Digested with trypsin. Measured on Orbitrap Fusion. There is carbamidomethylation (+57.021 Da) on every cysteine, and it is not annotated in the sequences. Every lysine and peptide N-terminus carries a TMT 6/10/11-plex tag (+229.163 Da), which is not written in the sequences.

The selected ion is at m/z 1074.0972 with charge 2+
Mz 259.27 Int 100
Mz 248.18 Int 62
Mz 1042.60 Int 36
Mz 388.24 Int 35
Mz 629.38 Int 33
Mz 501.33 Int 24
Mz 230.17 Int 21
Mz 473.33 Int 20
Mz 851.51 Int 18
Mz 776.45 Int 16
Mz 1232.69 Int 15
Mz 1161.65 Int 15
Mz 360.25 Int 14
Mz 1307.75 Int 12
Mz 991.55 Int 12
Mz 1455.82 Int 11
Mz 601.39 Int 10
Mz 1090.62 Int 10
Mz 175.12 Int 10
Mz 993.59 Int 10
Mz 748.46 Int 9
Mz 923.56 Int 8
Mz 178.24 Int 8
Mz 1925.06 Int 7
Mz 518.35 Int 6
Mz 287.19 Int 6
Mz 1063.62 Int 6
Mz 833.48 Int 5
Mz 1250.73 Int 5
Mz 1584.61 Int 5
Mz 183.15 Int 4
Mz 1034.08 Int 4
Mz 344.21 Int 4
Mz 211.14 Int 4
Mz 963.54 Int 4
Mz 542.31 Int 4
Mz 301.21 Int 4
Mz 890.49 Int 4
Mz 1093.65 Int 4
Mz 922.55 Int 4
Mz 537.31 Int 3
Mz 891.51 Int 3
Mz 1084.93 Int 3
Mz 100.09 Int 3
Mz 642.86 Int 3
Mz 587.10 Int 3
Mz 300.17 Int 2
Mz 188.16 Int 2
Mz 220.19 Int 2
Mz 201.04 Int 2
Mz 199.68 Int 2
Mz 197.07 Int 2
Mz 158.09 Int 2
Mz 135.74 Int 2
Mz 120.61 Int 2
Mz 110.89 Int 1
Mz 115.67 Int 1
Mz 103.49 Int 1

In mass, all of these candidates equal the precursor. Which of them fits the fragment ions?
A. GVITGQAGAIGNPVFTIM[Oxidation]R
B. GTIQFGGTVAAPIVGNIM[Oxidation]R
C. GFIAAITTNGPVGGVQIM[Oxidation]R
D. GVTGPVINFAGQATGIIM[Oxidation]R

GTIQFGGTVAAPIVGNIM[Oxidation]R, labeled B.

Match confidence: 99%
Peak annotations: y1 +R 175.12; b1 +G 287.19; b2 +T 388.24; b3 +I 501.33; b4 +Q 629.38; b5 +F 776.45; b6 +G 833.48; b7 +G 890.49; b8 +T 991.55; b9 +V 1090.62; b10 +A 1161.65; b11 +A 1232.69; y1-NH3 158.09; y5-CH4SO 542.31; y8-CH4SO 851.51; y9-CH4SO 922.55; y10-CH4SO 993.59; y13-CH4SO 1250.73; y14-CH4SO 1307.75; a2 360.25; a3 473.33; a4 601.39; a5 748.46; tag ion 230.17